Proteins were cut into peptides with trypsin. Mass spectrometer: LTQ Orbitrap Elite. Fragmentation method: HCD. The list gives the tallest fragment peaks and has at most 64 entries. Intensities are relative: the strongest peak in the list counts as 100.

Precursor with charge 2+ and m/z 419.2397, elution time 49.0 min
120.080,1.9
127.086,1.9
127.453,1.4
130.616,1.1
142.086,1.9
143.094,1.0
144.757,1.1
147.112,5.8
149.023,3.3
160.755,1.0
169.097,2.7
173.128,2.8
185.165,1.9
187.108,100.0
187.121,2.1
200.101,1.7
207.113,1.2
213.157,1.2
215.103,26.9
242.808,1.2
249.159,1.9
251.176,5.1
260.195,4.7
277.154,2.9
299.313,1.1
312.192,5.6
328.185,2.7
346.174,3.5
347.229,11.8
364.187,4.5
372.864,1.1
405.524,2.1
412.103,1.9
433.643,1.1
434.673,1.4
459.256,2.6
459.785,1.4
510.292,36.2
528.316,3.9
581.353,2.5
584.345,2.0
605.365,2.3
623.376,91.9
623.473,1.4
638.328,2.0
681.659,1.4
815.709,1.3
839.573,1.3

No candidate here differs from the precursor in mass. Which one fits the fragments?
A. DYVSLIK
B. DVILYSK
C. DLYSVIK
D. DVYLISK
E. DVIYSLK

Choice E, DVIYSLK.

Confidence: 99%
What each peak is:
y1	147.112
a2	187.108
b2	215.103
int IY-CO	249.159
y2	260.195
int IY	277.154
y5 2+	312.192
b3	328.185
int IYS-H2O	346.174
y3	347.229
int IYS	364.187
y4	510.292
y5-H2O	605.365
y5	623.376